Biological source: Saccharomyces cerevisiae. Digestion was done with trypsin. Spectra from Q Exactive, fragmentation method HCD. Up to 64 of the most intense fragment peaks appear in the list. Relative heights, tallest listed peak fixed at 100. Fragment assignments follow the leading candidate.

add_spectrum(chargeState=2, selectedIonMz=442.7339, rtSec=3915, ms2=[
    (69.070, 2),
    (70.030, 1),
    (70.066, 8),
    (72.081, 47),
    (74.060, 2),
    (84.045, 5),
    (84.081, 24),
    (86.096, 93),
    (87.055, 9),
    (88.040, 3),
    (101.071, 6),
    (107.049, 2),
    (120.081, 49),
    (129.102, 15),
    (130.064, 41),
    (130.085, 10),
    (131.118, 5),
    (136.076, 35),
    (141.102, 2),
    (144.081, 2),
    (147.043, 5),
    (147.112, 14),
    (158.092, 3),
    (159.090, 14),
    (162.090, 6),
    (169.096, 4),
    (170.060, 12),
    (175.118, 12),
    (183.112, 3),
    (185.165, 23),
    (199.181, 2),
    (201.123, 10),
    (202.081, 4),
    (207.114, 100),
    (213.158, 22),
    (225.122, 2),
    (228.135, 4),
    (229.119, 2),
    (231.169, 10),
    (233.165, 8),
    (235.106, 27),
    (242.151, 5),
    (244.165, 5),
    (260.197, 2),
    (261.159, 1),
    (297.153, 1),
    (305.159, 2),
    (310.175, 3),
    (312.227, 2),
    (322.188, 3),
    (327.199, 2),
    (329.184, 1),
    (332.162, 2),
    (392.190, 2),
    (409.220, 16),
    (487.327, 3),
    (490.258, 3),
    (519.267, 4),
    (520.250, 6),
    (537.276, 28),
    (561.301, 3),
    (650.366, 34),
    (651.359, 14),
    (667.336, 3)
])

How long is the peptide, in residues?
The peptide is 7 residues long.

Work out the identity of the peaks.
y1: 175.118
y2: 322.188
y3: 409.220
y4: 537.276
y5: 650.366
b2: 235.106
y1-NH3: 158.092
y2-NH3: 305.159
y3-NH3: 392.190
y4-H2O: 519.267
y4-NH3: 520.250
a2: 207.114
internal FL-CO: 233.165
internal LQ: 242.151
internal FL: 261.159
internal LQS: 329.184
immonium Q-NH3: 84.045
immonium L/I: 86.096
immonium Q: 101.071
immonium F: 120.081

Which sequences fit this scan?
SFLQSFR
Probability: 0.99
Next best: none

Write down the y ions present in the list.
y1, y2, y3, y4 and y5.

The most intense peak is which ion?
Ion: a2. m/z: 207.114. Corresponds to the first 2 residues (SF), charge 1+, minus CO.

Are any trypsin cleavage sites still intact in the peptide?
No missed sites.